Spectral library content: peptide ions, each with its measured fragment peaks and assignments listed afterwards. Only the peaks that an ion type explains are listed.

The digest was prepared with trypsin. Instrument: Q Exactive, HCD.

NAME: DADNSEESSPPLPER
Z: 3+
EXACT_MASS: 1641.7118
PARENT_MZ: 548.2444
- [102.055, 94] [imm. E]
- [159.077, 238] [a2]
- [175.119, 370] [y1]
- [187.072, 154] [b2]
- [302.101, 34] [b3]
- [304.162, 311] [y2]
- [306.179, 104] [y5++]
- [346.122, 33] [int. SEE]
- [354.706, 1000] [y6++]
- [384.185, 48] [y3-NH3]
- [401.214, 354] [y3]
- [416.140, 33] [b4]
- [485.164, 39] [b5-H2O]
- [514.297, 91] [y4]
- [611.353, 904] [y5]
- [614.206, 40] [b6-H2O]
- [708.405, 466] [y6]
- [795.429, 91] [y7]
- [882.469, 43] [y8]
- [1011.505, 44] [y9]
Estimated confidence: confident

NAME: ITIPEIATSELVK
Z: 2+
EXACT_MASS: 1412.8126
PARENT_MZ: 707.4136
- [129.103, 68] [y1-H2O]
- [130.086, 41] [y1-NH3]
- [147.113, 67] [y1]
- [187.144, 140] [a2]
- [197.129, 392] [b2-H2O]
- [215.139, 313] [b2]
- [246.180, 40] [y2]
- [310.213, 184] [b3-H2O]
- [340.188, 143] [int. IPE]
- [411.225, 45] [int. PEIA]
- [534.801, 44] [y10-H2O++]
- [543.807, 599] [y10++]
- [575.340, 62] [y5]
- [600.348, 76] [y11++]
- [676.390, 136] [y6]
- [747.425, 251] [y7]
- [860.509, 272] [y8]
- [989.551, 157] [y9]
- [1068.595, 18] [y10-H2O]
- [1086.604, 1000] [y10]
- [1199.697, 85] [y11]
- [1300.725, 19] [y12]
Estimated confidence: confident

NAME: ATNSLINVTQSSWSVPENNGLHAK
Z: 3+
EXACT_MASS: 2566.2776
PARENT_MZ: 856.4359
- [101.072, 95] [imm. Q]
- [102.056, 161] [imm. E]
- [110.072, 72] [imm. H]
- [129.102, 128] [y1-H2O]
- [130.086, 67] [y1-NH3]
- [147.113, 162] [y1]
- [159.092, 158] [imm. W]
- [173.092, 80] [b2]
- [218.149, 46] [y2]
- [297.156, 60] [int. NSL-H2O]
- [315.167, 89] [int. NSL]
- [341.219, 56] [int. LIN]
- [355.209, 55] [y3]
- [356.159, 75] [b4-H2O]
- [374.167, 79] [b4]
- [469.242, 108] [b5-H2O]
- [487.251, 79] [b5]
- [490.253, 228] [y9++]
- [813.444, 54] [b8]
- [877.929, 51] [y16++]
- [882.437, 55] [y8]
- [962.464, 98] [y9-NH3]
- [979.496, 1000] [y9]
- [984.481, 64] [y18++]
- [1041.028, 91] [y19++]
- [1078.566, 97] [y10]
- [1165.598, 185] [y11]
- [1199.586, 47] [b12-NH3]
- [1351.676, 63] [y12]
- [1438.698, 47] [y13]
Estimated confidence: confident

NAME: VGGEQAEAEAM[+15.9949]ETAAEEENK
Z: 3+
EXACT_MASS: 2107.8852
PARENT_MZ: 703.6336
- [102.055, 351] [imm. E]
- [129.103, 232] [a2]
- [143.082, 44] [int. AA]
- [145.098, 36] [int. TA-CO]
- [147.113, 175] [y1]
- [155.082, 52] [int. TA-H2O]
- [157.097, 149] [b2]
- [173.093, 148] [int. TA]
- [183.077, 35] [int. AE-H2O]
- [187.071, 127] [int. GE]
- [201.087, 300] [int. AE]
- [214.118, 79] [b3]
- [219.080, 128] [int. AM[+15.9949]]
- [244.093, 183] [int. EN]
- [244.130, 106] [y2-NH3]
- [261.156, 325] [y2]
- [272.125, 144] [int. AEA]
- [277.085, 263] [int. M[+15.9949]E]
- [315.129, 51] [int. GEQ]
- [315.167, 88] [a4]
- [329.147, 52] [int. EQA]
- [343.161, 191] [b4]
- [348.121, 177] [int. EAM[+15.9949]]
- [360.124, 95] [int. M[+15.9949]ET-H2O]
- [372.149, 42] [int. GGEQ]
- [373.175, 52] [y3-NH3]
- [378.131, 42] [int. M[+15.9949]ET]
- [390.200, 142] [y3]
- [401.167, 57] [int. AEAE]
- [419.160, 93] [int. AEAM[+15.9949]]
- [454.195, 57] [b5-NH3]
- [459.172, 47] [int. AEEE]
- [471.223, 166] [b5]
- [501.230, 92] [y4-H2O]
- [519.242, 301] [y4]
- [542.263, 192] [b6]
- [575.237, 38] [y10-H2O++]
- [630.277, 36] [y5-H2O]
- [648.281, 396] [y5]
- [653.289, 54] [b7-H2O]
- [654.278, 39] [b7-NH3]
- [671.298, 352] [b7]
- [719.321, 1000] [y6]
- [725.308, 36] [b8-NH3]
- [742.341, 251] [b8]
- [773.340, 51] [y7-NH3]
- [790.358, 977] [y7]
- [853.375, 46] [b9-H2O]
- [871.379, 485] [b9]
- [891.406, 795] [y8]
- [924.408, 120] [b10-H2O]
- [942.416, 420] [b10]
- [1002.445, 205] [y9-H2O]
- [1020.449, 594] [y9]
- [1089.440, 104] [b11]
- [1103.481, 61] [y10-CH4SO]
- [1167.481, 106] [y10]
- [1220.502, 41] [y11-H2O]
- [1238.523, 53] [y11]
Estimated confidence: confident